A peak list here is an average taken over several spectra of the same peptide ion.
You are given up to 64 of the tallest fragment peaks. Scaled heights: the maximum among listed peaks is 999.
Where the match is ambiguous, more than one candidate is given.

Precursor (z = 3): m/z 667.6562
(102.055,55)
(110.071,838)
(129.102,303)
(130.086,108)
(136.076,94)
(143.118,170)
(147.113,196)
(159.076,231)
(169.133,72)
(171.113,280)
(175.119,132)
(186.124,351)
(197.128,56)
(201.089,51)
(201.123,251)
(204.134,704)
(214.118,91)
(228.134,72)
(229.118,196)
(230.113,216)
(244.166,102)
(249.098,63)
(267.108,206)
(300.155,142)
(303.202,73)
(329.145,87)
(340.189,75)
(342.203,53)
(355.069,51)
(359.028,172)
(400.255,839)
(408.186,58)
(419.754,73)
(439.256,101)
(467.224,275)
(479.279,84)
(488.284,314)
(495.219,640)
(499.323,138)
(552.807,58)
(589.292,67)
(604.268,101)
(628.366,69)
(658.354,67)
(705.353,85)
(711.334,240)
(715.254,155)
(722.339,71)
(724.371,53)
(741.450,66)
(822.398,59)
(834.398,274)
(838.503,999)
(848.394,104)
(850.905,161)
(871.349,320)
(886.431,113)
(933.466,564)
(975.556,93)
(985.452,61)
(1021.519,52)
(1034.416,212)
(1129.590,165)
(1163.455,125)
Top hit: TGAAGSLMDVLHHPGMNHR
Confidence: near certain, 99%
Modifications: none
Monoisotopic mass: 1999.9469 Da
Share of listed intensity explained: 18%
Bond coverage: 9 of 18
Protein match: tRNA-specific adenosine deaminase (tadA, P68398)
Protein positions: 111-129
Protein's organism: Escherichia coli
Annotated peaks: H immonium at 110.071 | b2 at 159.076 | y1 at 175.119 | b3 at 230.113 | y6 at 711.334 | y12(2+) at 722.339 | y14(2+) at 822.398 | y7 at 848.394 | y15(2+) at 850.905 | y16(2+) at 886.431 | y8 at 985.452

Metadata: Material from Escherichia coli was analysed. The fragmentation method was HCD.